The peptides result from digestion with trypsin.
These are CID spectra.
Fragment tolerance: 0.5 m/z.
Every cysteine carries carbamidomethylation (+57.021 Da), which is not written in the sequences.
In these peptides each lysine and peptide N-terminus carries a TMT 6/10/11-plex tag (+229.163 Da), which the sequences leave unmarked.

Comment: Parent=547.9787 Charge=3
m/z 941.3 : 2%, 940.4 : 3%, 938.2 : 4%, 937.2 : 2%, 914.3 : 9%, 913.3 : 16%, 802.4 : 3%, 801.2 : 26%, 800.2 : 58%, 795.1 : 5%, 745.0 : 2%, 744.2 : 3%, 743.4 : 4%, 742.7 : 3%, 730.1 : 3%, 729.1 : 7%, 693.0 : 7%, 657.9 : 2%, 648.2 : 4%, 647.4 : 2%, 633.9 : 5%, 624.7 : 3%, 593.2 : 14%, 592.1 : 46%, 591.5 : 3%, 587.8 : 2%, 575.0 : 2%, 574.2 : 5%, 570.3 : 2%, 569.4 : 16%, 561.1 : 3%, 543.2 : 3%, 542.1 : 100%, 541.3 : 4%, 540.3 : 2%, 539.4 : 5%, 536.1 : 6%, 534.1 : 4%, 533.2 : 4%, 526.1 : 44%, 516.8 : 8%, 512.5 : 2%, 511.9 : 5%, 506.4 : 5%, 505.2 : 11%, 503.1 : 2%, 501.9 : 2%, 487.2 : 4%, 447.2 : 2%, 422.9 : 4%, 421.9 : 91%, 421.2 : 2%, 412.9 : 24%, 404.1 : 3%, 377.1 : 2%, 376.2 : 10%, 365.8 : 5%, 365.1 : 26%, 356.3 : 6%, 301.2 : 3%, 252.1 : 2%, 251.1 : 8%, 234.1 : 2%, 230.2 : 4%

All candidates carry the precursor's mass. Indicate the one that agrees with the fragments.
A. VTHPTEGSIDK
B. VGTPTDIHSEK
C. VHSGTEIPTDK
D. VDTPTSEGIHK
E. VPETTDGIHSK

The peptide is VGTPTDIHSEK (B). Matched ions (b and y): 2 for A, 12 for B, 9 for C, 3 for D and 3 for E.

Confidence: 95%
Ion assignments: 365.1 = y(4)++, 376.2 = y(1), 377.1 = y(1) isotope, 412.9 = y(5)-H2O++ or y(5)-NH3++, 421.9 = y(5)++, 505.2 = y(2), 526.1 = b(8)++, 542.1 = precursor-H2O+++, 569.4 = b(9)++ or y(8)-H2O++, 574.2 = y(3)-H2O, 592.1 = y(3), 593.2 = y(3) isotope, 800.2 = b(6), 801.2 = b(6) isotope, 913.3 = b(7), 914.3 = b(7) isotope